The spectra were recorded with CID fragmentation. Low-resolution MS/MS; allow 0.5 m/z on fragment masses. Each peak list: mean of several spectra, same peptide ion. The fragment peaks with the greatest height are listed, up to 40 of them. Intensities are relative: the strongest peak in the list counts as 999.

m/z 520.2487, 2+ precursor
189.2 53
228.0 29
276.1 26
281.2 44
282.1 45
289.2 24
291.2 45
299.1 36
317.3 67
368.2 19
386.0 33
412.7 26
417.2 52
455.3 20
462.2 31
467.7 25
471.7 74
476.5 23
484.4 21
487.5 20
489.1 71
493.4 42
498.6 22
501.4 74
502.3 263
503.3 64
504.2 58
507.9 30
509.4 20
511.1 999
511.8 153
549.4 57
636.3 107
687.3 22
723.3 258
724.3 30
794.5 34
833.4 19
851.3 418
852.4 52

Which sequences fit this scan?
#1 STGASSSSVEK (99%)

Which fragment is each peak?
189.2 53 b2
228.0 29 b3-18
276.1 26 y2
281.2 44 ?
282.1 45 ?
289.2 24 a4
291.2 45 ?
299.1 36 b4-18
317.3 67 b4
368.2 19 ?
386.0 33 ?
412.7 26 ?
417.2 52 ?
455.3 20 ?
462.2 31 y4
467.7 25 ?
471.7 74 ?
476.5 23 ?
484.4 21 ?
487.5 20 ?
489.1 71 ?
493.4 42 ?
498.6 22 ?
501.4 74 ?
502.3 263 ?
503.3 64 ?
504.2 58 ?
507.9 30 ?
509.4 20 ?
511.1 999 prec-18^2+
511.8 153 ?
549.4 57 y5
636.3 107 y6
687.3 22 ?
723.3 258 y7
724.3 30 y7 isotope
794.5 34 y8
833.4 19 y9-18
851.3 418 y9
852.4 52 y9 isotope

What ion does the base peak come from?
It is prec-18^2+ at m/z 511.1: the whole peptide after loss of water.

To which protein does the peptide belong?
mRNA cleavage and polyadenylation specificity factor complex subunit pta1 (pta1, Q10222), residues 275 to 285.

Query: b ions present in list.
b2 and b4.